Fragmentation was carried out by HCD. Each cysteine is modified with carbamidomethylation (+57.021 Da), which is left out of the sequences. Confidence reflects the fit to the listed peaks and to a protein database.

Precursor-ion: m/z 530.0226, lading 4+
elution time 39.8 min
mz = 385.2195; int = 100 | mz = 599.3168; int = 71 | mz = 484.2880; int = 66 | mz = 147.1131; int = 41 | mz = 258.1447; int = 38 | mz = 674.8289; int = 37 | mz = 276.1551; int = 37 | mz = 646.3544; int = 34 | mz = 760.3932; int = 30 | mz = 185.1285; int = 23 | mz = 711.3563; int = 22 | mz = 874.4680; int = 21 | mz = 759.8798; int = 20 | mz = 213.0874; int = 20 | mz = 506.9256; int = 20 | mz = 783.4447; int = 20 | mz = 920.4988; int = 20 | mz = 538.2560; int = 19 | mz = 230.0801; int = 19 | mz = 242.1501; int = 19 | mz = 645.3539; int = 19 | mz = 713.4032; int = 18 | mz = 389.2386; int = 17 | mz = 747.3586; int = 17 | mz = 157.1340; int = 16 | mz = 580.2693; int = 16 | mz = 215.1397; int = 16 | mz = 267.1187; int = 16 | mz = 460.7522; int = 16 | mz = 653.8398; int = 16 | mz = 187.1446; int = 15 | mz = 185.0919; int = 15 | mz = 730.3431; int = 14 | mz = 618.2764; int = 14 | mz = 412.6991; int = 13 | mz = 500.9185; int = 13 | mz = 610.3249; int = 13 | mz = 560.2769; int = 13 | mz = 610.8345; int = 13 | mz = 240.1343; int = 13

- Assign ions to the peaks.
  147.1131 -> y1; 185.0919 -> internal DP-CO; 213.0874 -> internal DP; 242.1501 -> internal AAV; 258.1447 -> y2-H2O; 276.1551 -> y2; 385.2195 -> b5; 389.2386 -> y3; 460.7522 -> y8²⁺; 484.2880 -> b6; 506.9256 -> y14³⁺; 599.3168 -> b7; 610.3249 -> y11²⁺; 653.8398 -> y12²⁺; 711.3563 -> y13²⁺; 759.8798 -> y14²⁺; 783.4447 -> y7; 920.4988 -> y8

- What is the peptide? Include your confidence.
  KGGAAVDPDSGLEHSAHVLEK
Probability correct: 99%

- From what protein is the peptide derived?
  Poly [ADP-ribose] polymerase 1 (PARP1, P09874), residues 528 to 548.

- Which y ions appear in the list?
  y1, y2, y3, y7, y8, y11, y12, y13 and y14.

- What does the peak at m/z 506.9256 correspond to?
  The signal at m/z 506.9256 corresponds to y14³⁺, namely the last 14 residues (PDSGLEHSAHVLEK), charge 3+.